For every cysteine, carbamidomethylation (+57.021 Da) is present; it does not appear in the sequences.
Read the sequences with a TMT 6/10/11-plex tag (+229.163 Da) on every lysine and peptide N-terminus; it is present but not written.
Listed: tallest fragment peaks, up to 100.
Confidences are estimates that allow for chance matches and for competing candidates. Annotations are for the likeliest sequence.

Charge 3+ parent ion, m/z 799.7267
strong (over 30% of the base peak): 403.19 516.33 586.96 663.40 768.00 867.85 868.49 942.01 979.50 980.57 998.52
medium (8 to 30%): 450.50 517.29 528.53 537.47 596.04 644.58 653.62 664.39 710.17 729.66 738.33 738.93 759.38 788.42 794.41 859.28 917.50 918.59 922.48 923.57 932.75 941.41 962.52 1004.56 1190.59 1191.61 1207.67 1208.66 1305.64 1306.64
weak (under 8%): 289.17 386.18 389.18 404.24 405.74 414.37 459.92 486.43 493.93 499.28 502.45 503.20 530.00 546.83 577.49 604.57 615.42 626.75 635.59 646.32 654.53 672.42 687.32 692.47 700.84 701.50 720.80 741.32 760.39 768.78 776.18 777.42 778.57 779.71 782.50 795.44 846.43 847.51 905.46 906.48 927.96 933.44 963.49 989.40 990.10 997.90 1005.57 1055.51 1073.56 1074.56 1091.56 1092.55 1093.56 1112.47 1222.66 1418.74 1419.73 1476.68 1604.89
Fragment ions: 289.17: y2 +NR, 403.19: y3 +N, 516.33: y4 +I, 663.40: y5 +F, 794.41: y6 +M, 922.48: y7 +Q, 979.50: y8 +G, 1092.55: y9 +L, 1207.67: y10 +D, 604.57: y10^2, 1306.64: y11 +V, 486.43: b2 +QQ, 615.42: b3 +E, 672.42: b4 +G, 759.38: b5 +S, 846.43: b6 +S, 917.50: b7 +A, 1004.56: b8 +S, 1091.56: b9 +S, 1190.59: b10 +V, 596.04: b10^2, 1305.64: b11 +D, 1418.74: b12 +L, 710.17: b12^2, 738.33: b13^2 +G, 867.85: b15^2 +QM, 941.41: b16^2 +F, 386.18: y3-17, 499.28: y4-17, 646.32: y5-17, 777.42: y6-17, 905.46: y7-17, 962.52: y8-17, 1073.56: b9-18, 586.96: b10-18^2, 700.84: b12-18^2, 729.66: b13-18^2, 932.75: b16-18^2, 653.62: b11^2 or y11^2, 404.24: y3+i, 517.29: y4+i, 664.39: y5+i, 760.39: b5+i, 795.44: y6+i, 847.51: b6+i, 918.59: b7+i, 923.57: y7+i, 1005.57: b8+i, 1093.56: y9+i, 1419.73: b12+i
Top candidate: QQEGSSASSVDLGQMFINNR (confidence 0.99)
PTMs: only the fixed ones
Elemental formula: C96[13C]4H162N29[15N]O36S
Theoretical neutral mass: 2396.1593 Da
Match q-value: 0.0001
Protein: MAX gene-associated protein (MGA, Q8IWI9)
Taxon: Homo sapiens
Measured neutral mass: 2396.158 Da

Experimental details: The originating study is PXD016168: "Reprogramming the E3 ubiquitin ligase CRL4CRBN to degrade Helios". Taxonomy: Homo sapiens. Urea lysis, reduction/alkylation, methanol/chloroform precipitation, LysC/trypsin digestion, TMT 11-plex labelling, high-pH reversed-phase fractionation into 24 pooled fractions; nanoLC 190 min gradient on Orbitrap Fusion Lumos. The sample: run type: fraction series; strain: Jurkat; material: cells; health: T-cell acute lymphoblastic leukemia cell line; time: 4 hours; tmt channels: vehicle (DMSO) x3, ALV1 1 µM, ALV2 1 µM; fraction: 8. The proteins underwent trypsin digestion. MS instrument: Orbitrap Fusion Lumos | fragmentation: CID. Expect fragment mass errors of up to 0.5 m/z.